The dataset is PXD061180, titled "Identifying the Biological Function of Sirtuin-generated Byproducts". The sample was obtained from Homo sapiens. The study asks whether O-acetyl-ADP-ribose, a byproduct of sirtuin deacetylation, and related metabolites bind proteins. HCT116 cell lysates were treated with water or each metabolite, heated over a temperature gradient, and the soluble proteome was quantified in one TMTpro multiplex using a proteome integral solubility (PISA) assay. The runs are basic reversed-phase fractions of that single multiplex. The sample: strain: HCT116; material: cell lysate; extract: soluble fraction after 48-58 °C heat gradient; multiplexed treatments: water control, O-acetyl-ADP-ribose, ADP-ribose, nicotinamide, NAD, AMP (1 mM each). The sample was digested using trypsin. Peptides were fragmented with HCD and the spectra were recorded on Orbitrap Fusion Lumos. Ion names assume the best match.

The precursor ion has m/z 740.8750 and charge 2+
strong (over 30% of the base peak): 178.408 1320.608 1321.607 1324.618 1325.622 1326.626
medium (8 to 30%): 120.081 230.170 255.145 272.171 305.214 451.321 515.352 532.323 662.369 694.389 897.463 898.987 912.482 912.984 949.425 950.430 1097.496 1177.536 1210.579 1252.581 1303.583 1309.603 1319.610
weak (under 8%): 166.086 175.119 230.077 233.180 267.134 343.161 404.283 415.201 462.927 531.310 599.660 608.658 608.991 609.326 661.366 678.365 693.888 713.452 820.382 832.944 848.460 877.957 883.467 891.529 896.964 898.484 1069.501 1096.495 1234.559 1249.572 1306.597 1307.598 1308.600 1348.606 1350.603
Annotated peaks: 255.145 is y2-17, 305.214 is cleaved tag, 272.171 is y2, 120.081 is F immonium, 532.323 is y4, 949.425 is b5, 175.119 is y1, 661.366 is y5, 531.310 is b2, 1096.495 is b6, 820.382 is b4
ID: [TMTpro]-PEC[Carbamidomethyl]EEFLPR (confidence 85%)
Elemental formula: C59[13C]7H102N14[15N]2O20S; Calculated mass: 1479.7353 Da; Precursor mass error: +0.1 ppm; From protein: Ubiquitin-like modifier-activating enzyme 6 (UBA6, A0AVT1)